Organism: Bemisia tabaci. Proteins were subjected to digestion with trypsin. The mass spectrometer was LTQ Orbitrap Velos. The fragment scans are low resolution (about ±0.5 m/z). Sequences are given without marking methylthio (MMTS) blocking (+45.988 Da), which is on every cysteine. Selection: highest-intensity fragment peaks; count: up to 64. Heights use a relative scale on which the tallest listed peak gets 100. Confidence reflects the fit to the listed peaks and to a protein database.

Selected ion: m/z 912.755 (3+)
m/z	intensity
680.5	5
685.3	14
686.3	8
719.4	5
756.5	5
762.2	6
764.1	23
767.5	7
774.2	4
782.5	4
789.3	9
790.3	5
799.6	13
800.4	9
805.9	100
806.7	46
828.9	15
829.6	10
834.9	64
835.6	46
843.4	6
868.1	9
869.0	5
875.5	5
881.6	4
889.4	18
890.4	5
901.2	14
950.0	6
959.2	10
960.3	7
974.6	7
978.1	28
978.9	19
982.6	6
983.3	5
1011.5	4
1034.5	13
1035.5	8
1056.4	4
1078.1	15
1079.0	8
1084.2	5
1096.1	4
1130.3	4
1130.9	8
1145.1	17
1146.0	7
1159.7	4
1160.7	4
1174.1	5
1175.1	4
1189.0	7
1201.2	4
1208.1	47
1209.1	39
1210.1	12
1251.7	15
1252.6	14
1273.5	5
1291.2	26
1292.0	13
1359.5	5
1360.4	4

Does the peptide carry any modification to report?
No, nothing to report.

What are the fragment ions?
789.3 -> y6, 959.2 -> y8, 764.1 -> y13++, 799.6 -> y14++, 868.1 -> y15++, 978.1 -> y17++, 1034.5 -> y18++, 1078.1 -> y19++, 1159.7 -> y20++, 1208.1 -> y21++, 805.9 -> y21+++, 1251.7 -> y22++, 834.9 -> y22+++, 782.5 -> b7, 1291.2 -> b23++, 889.4 -> b16++ or y23+++, 790.3 -> y6 iso1, 960.3 -> y8 iso1

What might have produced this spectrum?
AYSPYSLGYHAPLYGHGLGYSYYH [confident]